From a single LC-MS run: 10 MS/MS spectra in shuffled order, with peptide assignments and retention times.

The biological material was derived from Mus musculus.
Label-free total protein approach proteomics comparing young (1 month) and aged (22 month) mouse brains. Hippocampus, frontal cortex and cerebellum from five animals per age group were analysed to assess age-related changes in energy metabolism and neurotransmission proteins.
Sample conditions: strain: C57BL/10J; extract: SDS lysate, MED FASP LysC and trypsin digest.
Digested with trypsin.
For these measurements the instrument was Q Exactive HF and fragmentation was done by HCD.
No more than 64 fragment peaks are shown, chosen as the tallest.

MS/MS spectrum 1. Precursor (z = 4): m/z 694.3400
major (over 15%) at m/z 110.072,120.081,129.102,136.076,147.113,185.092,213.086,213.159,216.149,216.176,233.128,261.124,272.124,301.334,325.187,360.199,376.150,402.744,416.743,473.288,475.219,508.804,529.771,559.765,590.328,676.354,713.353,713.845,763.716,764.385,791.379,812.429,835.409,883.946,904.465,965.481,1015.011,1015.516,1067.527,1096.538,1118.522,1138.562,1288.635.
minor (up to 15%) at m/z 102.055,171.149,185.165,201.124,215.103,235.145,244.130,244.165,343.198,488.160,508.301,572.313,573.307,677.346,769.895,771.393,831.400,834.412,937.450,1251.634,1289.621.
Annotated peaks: 147.113: y1 | 835.409: y7 | 1118.522: y10 | 559.765: y10++ | 1288.635: y12 | 713.353: y13++ | 769.895: y14++ | 834.412: y15++ | 883.946: y16++ | 965.481: y17++ | 1015.011: y18++ | 1096.538: y19++ | 763.716: y20+++ | 272.124: b3 | 129.102: y1-H2O | 244.130: a3 | 376.150: internal DPY | 475.219: internal VDPY | 102.055: imm E | 110.072: imm H | 136.076: imm Y | 1015.516: y18++ isotope
Top candidate: GDVVDPYVYVEIHGIPADCAEQRTK (very high)
Further peaks fit a co-eluting peptide: TLRHPNILAYIDGLETEK/3 at m/z 695.04, with 508.301: b4 | 676.354: y6 | 791.379: y7 | 904.465: y8 | 1067.527: y9 | 1138.562: y10
Elution time: 88.3 minutes

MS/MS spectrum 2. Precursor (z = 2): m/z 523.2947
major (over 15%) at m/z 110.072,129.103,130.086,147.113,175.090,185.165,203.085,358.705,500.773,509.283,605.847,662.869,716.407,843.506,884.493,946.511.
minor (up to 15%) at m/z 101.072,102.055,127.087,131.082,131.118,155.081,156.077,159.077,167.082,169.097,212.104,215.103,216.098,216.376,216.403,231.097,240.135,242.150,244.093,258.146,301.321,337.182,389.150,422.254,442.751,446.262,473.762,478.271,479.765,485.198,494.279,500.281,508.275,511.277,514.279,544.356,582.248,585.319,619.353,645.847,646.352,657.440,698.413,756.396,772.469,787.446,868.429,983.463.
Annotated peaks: 147.113: y1 | 544.356: y5 | 657.440: y6 | 772.469: y7 | 843.506: y8 | 422.254: y8++ | 946.511: y9 | 473.762: y9++ | 203.085: b2 | 389.150: b4 | 129.103: y1-H2O | 130.086: y1-NH3 | 258.146: y3-NH3 | 175.090: a2
Top candidate: VCADLIRGAK (very high)
Elution time: 38.8 minutes

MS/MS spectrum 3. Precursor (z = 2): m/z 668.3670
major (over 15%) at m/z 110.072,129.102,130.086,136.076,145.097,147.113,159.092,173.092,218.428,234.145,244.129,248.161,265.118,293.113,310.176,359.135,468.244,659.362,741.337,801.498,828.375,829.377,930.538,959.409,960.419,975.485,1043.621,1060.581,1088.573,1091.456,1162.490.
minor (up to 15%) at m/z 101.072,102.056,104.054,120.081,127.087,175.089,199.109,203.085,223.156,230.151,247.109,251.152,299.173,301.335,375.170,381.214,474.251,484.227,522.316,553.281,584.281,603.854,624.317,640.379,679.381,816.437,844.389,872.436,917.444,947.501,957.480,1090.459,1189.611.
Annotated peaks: 147.113: y1 | 248.161: y2 | 801.498: y7 | 930.538: y8 | 1043.621: y9 | 522.316: y9++ | 293.113: b2 | 975.485: b8 | 1088.573: b9 | 1189.611: b10 | 129.102: y1-H2O | 130.086: y1-NH3 | 230.151: y2-H2O | 844.389: b7-H2O | 957.480: b8-H2O | 102.056: a1 | 265.118: a2 | 947.501: a8 | 1060.581: a9 | 659.362: p-H2O++ | 136.076: imm Y
Top candidate: EYLEGRNLITK (very high)
Further peaks fit a co-eluting peptide: TAAMMSSADSFSK/2 at m/z 667.29, with 173.092: b2 | 234.145: y2 | 244.129: b3 | 375.170: b4 | 381.214: y3 | 468.244: y4 | 741.337: y7 | 828.375: y8 | 959.409: y9 | 1090.459: y10
Elution time: 47.6 minutes

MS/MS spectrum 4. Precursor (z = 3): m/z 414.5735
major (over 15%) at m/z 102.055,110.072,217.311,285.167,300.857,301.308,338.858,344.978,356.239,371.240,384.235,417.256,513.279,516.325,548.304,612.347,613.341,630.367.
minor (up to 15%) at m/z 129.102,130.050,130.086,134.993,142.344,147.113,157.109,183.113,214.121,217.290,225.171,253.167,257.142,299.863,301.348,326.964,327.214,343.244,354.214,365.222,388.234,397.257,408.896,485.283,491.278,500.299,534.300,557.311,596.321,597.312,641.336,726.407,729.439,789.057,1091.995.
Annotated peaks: 147.113: y1 | 417.256: y3 | 516.325: y4 | 630.367: y5 | 729.439: y6 | 365.222: y6++ | 285.167: b2 | 384.235: b3 | 513.279: b4 | 257.142: b4++ | 612.347: b5 | 491.278: b8++ | 548.304: b9++ | 129.102: y1-H2O | 130.086: y1-NH3 | 613.341: y5-NH3 | 534.300: y9-H2O++ | 356.239: a3 | 485.283: a4 | 408.896: p-NH3+++ | 102.055: imm E
Top candidate: RQVEVNVRNK (very high)
Elution time: 14.0 minutes

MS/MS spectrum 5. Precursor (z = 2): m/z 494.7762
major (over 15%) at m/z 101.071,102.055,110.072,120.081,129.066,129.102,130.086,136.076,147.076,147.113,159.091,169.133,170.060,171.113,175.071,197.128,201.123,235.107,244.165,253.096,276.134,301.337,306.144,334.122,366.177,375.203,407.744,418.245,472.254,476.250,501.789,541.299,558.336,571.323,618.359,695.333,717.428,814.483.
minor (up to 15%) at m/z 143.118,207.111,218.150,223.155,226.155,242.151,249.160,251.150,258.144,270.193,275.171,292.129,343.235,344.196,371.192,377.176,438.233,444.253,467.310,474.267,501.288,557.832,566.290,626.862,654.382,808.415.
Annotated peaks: 147.113: y1 | 244.165: y2 | 343.235: y3 | 618.359: y5 | 717.428: y6 | 814.483: y7 | 407.744: y7++ | 175.071: b2 | 371.192: b4 | 129.102: y1-H2O | 130.086: y1-NH3 | 226.155: y2-H2O | 147.076: a2 | 344.196: internal PVF | 375.203: internal VFQ | 472.254: internal PVFQ | 474.267: internal VFQV | 571.323: internal PVFQV | 101.071: imm Q | 120.081: imm F
Top candidate: SSPVFQVPK (very high)
Further peaks fit a co-eluting peptide: VAAYAAQLEQYQK/3 at m/z 494.92, with 171.113: b2 | 242.151: b3 | 275.171: y2 | 438.233: y3 | 476.250: b5 | 566.290: y4 | 695.333: y5 | 808.415: y6
Elution time: 57.3 minutes

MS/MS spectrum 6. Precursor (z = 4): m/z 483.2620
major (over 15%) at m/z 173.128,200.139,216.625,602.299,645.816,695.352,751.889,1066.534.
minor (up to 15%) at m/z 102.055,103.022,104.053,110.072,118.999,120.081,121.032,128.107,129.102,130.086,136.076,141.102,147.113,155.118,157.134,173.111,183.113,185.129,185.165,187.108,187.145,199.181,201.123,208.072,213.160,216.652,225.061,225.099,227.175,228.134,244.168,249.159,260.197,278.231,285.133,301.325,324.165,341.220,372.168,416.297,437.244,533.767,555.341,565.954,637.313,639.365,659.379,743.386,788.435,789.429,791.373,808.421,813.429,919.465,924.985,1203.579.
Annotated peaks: 147.113: y1 | 260.197: y2 | 416.297: y3 | 659.379: y5 | 788.435: y6 | 919.465: y7 | 1066.534: y8 | 533.767: y8++ | 1203.579: y9 | 602.299: y9++ | 645.816: y10++ | 695.352: y11++ | 751.889: y12++ | 808.421: y13++ | 201.123: b2 | 129.102: y1-H2O | 130.086: y1-NH3 | 200.139: y3-NH3++ | 637.313: y10-NH3++ | 743.386: y12-NH3++ | 183.113: b2-H2O | 173.128: a2 | 185.165: internal LV-CO | 187.108: internal VS | 199.181: internal LL-CO | 213.160: internal LV | 225.099: internal SH | 227.175: internal LL | 228.134: internal LN | 285.133: internal HF | 324.165: internal VSH | 341.220: internal LNL | 372.168: internal SHF | 102.055: imm E | 104.053: imm M | 110.072: imm H | 120.081: imm F
Top candidate: SLNLLVSHFMENERLK (very high)
Elution time: 86.5 minutes

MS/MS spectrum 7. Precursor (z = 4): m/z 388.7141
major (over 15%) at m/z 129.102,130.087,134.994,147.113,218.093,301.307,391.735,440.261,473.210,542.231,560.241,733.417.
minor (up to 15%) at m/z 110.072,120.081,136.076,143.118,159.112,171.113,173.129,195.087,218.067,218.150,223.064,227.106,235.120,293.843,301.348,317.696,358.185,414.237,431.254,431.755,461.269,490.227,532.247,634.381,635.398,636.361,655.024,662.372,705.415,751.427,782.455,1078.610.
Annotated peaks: 147.113: y1 | 218.150: y2 | 782.455: y7 | 391.735: y7++ | 440.261: y8++ | 293.843: y8+++ | 358.185: b3 | 473.210: b4 | 560.241: b5 | 129.102: y1-H2O | 130.087: y1-NH3 | 431.254: y8-H2O++ | 542.231: b5-H2O | 532.247: a5 | 235.120: internal PH | 662.372: internal PHRLSA | 110.072: imm H
Top candidate: RNSDSLPHRLSAAK (very high)
Elution time: 19.8 minutes

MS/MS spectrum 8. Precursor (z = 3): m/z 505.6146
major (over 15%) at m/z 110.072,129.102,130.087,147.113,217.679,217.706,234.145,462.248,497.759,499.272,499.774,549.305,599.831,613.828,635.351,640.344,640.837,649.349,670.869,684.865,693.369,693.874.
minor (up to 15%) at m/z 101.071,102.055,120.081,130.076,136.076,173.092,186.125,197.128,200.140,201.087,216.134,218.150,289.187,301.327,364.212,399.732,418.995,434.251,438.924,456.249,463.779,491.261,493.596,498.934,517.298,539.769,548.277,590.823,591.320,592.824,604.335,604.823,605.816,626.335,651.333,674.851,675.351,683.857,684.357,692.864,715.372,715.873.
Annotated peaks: 147.113: y1 | 218.150: y2 | 289.187: y3 | 517.298: y5 | 438.924: y12+++ | 201.087: b2 | 364.212: b6++ | 499.774: b9++ | 549.305: b10++ | 613.828: b11++ | 649.349: b12++ | 684.865: b13++ | 129.102: y1-H2O | 130.087: y1-NH3 | 200.140: y2-H2O | 592.824: y11-NH3++ | 491.261: b9-NH3++ | 604.823: b11-H2O++ | 640.344: b12-H2O++ | 640.837: b12-NH3++ | 173.092: a2 | 102.055: imm E
Top candidate: AEITRRGVDVEAAK (very high)
Elution time: 27.3 minutes

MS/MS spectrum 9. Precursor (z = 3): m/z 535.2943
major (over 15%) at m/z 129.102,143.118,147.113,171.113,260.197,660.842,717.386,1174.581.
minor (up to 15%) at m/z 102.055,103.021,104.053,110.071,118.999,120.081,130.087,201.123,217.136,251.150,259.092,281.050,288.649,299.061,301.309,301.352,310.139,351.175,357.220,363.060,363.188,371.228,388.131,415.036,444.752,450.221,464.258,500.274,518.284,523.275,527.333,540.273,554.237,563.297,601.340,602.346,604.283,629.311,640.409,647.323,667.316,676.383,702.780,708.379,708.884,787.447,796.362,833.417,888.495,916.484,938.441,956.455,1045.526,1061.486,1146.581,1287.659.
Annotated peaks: 147.113: y1 | 260.197: y2 | 518.284: y4 | 647.323: y5 | 833.417: y7 | 660.842: y11++ | 717.386: y12++ | 171.113: b2 | 371.228: b4 | 527.333: b5 | 640.409: b6 | 129.102: y1-H2O | 130.087: y1-NH3 | 500.274: y4-H2O | 629.311: y5-H2O | 708.379: y12-H2O++ | 143.118: a2 | 201.123: internal IS | 259.092: internal EE | 102.055: imm E | 104.053: imm M | 708.884: y12-H2O++ isotope
Top candidate: GIISRLMSVEEELK (very high)
Elution time: 94.3 minutes

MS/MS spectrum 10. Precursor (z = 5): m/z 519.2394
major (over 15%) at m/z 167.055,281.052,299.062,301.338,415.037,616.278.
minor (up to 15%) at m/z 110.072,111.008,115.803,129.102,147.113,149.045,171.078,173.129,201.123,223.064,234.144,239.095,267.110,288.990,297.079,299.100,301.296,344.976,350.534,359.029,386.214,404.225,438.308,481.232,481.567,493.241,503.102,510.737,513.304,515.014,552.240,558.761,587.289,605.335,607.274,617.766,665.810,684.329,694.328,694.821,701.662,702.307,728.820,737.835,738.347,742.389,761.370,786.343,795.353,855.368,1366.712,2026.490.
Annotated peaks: 147.113: y1 | 605.335: y5 | 742.389: y6 | 493.241: y8++ | 558.761: y9++ | 616.278: y10++ | 665.810: y11++ | 694.328: y12++ | 737.835: y13++ | 795.353: y14++ | 386.214: b3 | 587.289: b5 | 702.307: b6 | 129.102: y1-H2O | 607.274: y10-H2O++ | 728.820: y13-H2O++ | 786.343: b7-NH3 | 110.072: imm H
Top candidate: RTQSNDTSLDSGVDMNEHQSSRK (very high)
Elution time: 22.9 minutes